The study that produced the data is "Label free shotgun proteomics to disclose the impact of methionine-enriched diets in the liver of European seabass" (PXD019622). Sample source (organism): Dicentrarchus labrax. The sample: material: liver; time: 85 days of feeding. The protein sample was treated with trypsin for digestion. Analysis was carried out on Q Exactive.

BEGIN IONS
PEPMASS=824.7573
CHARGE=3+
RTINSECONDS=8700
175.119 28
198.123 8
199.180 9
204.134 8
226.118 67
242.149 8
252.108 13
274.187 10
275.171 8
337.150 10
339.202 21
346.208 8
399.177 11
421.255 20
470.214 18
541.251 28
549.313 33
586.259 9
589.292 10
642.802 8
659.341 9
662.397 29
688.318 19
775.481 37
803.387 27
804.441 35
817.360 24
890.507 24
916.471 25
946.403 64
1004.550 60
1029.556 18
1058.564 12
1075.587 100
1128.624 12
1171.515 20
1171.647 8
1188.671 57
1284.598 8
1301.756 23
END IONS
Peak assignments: 175.12 y_1+ | 274.19 y_2+ | 421.26 y_3+ | 549.31 y_4+ | 662.40 y_5+ | 775.48 y_6+ | 890.51 y_7+ | 1004.55 y_8+ | 1075.59 y_9+ | 1188.67 y_10+ | 1301.76 y_11+ | 252.11 b_3+ | 399.18 b_4+ | 470.21 b_5+ | 541.25 b_6+ | 688.32 b_7+ | 817.36 b_8+ | 946.40 b_9+ | 1171.52 b_11+ | 586.26 b_11++ | 1284.60 b_12+ | 642.80 b_12++ | 1058.56 y_9-NH3+ | 1171.65 y_10-NH3+ | 198.12 internal PQ-CO | 226.12 internal PQ | 242.15 internal QL | 339.20 internal PQL
Plausible peptides:
- GGHFAAFEEPQLLANDLIQFVR: firm, 99%
Precursor error: -3.9 ppm
Share of listed intensity explained: 81%
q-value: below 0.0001
Protein match: Epoxide hydrolase (ephx5, A0A8C4D8I4)
Organism: Dicentrarchus labrax
Measured neutral mass: 2471.250 Da